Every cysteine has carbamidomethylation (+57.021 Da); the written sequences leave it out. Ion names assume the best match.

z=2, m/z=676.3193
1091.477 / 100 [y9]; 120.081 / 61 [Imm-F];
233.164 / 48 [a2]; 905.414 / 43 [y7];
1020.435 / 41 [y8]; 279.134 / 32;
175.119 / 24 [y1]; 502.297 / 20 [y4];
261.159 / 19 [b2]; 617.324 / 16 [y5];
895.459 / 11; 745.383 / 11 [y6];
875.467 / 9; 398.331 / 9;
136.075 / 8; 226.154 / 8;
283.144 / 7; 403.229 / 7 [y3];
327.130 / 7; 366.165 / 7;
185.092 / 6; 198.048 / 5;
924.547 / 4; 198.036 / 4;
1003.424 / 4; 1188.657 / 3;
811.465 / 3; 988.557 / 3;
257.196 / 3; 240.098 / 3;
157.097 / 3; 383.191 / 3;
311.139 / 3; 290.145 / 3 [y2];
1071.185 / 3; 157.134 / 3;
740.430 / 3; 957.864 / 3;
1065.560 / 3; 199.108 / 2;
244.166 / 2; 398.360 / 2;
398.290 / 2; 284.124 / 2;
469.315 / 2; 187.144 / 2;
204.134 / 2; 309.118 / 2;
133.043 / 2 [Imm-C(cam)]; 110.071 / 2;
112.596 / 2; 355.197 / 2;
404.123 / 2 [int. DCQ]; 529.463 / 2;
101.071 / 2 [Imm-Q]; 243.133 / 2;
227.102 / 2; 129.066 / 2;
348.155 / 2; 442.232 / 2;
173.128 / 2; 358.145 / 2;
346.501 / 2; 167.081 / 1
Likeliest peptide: FLADCQDVLDR (99%)
Modified residues: only the fixed ones | Monoisotopic mass: 1350.6238 Da | Share of listed intensity explained: 66% | Backbone bonds with an ion: 9 of 10 | Taxon: Schistosoma mansoni | Observed mass: 1350.624 Da | Order not fixed by the main ion series: F1-L2

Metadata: This one is from Schistosoma mansoni. Sample conditions: material: esophageal fragment of adult worm; time: adult, 45 days after mouse infection. The digest was prepared with trypsin. Instrument: Q Exactive HF.